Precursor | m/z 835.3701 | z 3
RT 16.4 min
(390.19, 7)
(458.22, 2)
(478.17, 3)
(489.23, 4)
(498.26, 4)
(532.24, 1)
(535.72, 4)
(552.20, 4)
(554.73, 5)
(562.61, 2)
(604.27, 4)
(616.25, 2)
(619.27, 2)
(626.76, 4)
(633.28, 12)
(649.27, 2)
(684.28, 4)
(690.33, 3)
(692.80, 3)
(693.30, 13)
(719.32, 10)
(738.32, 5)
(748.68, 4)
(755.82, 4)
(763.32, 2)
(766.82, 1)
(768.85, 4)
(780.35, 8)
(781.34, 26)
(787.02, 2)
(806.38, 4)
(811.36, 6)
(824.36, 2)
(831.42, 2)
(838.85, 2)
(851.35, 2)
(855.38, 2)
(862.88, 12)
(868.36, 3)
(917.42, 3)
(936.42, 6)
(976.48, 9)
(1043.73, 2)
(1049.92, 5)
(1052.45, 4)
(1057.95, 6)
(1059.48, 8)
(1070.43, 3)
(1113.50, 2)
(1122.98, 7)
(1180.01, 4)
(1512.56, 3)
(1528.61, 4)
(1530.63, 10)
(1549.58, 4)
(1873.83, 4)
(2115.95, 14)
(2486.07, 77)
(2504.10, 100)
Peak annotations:
633.28: y5
780.35: y6 +F
976.48: y8 +PV
532.24: y9++ +S
604.27: y11++ +SG
768.85: y15++
862.88: y17++ +ST
2115.95: y20 +YDL
552.20: b4
1528.61: b15
616.25: y5-NH3
763.32: y6-NH3
1113.50: b21-NH3++
Candidate sequences:
1. [Acetyl]-AM[Oxidation]QYDLSTTGGNSGSPVFNEKNE (very low)

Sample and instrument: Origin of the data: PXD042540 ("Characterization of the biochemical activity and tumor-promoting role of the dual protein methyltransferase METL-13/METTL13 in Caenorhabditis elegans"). The sample originates from Caenorhabditis elegans. Proteins were cut into peptides with Glu-C.